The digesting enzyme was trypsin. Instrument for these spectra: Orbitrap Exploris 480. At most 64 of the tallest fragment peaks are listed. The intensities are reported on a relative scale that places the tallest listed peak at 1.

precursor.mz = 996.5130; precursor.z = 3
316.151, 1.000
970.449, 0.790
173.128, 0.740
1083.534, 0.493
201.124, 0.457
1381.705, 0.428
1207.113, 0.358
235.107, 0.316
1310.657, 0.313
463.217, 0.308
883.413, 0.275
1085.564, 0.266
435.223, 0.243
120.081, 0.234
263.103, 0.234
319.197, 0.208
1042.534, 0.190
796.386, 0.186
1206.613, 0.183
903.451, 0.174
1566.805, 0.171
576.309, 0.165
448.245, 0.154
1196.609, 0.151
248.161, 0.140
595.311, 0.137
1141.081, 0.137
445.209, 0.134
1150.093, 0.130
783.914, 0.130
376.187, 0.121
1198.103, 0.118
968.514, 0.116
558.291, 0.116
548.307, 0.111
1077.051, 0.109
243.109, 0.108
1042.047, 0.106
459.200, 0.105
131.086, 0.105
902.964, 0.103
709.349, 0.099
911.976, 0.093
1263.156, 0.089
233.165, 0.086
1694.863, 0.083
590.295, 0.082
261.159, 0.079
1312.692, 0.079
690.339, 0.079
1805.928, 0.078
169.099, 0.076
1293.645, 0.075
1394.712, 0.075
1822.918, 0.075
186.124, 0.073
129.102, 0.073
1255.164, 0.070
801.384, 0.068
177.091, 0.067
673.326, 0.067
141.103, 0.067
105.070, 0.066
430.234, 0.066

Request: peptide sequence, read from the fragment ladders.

For precursor m/z 996.5130 and charge 3+: neutral mass 2986.517 Da.

Series: y; read from: C-terminus; start: water plus a proton (19.018):
y2 248.161: +229.143 = a gap (could be K + T, in either order)
y3 319.197: +71.036 = A
y4 448.245: +129.048 = E
y5 595.311: +147.066 = F
y6 709.349: +114.038 = N
y7 796.386: +87.037 = S
y8 883.413: +87.027 = S
y9 970.449: +87.036 = S
y10 1083.534: +113.085 = L/I
y11 1196.609: +113.075 = L/I
y12 1310.657: +114.048 = N
y13 1381.705: +71.048 = A
y14 1566.805: +185.100 = K(+57.02)
y15 1694.863: +128.058 = Q
y16 1822.918: +128.055 = Q
Step from the final y ion to the whole peptide (MH+): 1164.61 = residues left unassigned

b series read N-terminus first; origin at a proton (1.007):
b2 201.124: +200.117 = a gap (could be L/I + S, or T + V, in either order)
b3 316.151: +115.027 = D
b4 463.217: +147.066 = F
b5 576.309: +113.092 = L/I
b6 690.339: +114.030 = N
b(n) 1293.645: +603.306 = residues left unassigned

Between the cleavages of b 690.339 and y 1822.918, by the precursor mass: 475.27 = residues left unassigned

Partial sequence: <gap 200.117>DFLN<gap 475.27>QQK(cam)ANLLSSSNFEA<gap 229.143>. Any L could be I.

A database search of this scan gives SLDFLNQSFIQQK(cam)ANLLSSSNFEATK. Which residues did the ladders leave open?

200.117 Da is SL, whose residues add up to 200.116.
475.27 Da is QSFI, whose residues add up to 475.243.
229.143 Da is TK, whose residues add up to 229.143.
Total: 2986.504 Da calculated, 2986.517 Da from the precursor.

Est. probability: 0.90
Peak assignments: 248.161: y2 | 319.197: y3 | 448.245: y4 | 595.311: y5 | 709.349: y6 | 796.386: y7 | 883.413: y8 | 970.449: y9 | 1083.534: y10 | 1196.609: y11 | 1310.657: y12 | 1381.705: y13 | 1566.805: y14 | 783.914: y14^2 | 1694.863: y15 | 1822.918: y16 | 911.976: y16^2 | 968.514: y17^2 | 1042.047: y18^2 | 1085.564: y19^2 | 1206.613: y21^2 | 1263.156: y22^2 | 201.124: b2 | 316.151: b3 | 463.217: b4 | 576.309: b5 | 690.339: b6 | 1293.645: b11 | 129.102: y1-H2O | 430.234: y4-H2O | 590.295: y11-NH3^2 | 1805.928: y16-NH3 | 902.964: y16-H2O^2 | 903.451: y16-NH3^2 | 1077.051: y19-NH3^2 | 1141.081: y20-NH3^2 | 1198.103: y21-NH3^2 | 445.209: b4-H2O | 558.291: b5-H2O | 673.326: b6-NH3 | 801.384: b7-NH3 | 173.128: a2 | 435.223: a4 | 548.307: a5 | 233.165: int. FL-CO | 235.107: int. SF | 243.109: int. NQ | 261.159: int. FL | 263.103: int. DF | 376.187: int. LDF | 120.081: imm(F) | 1207.113: y21^2+i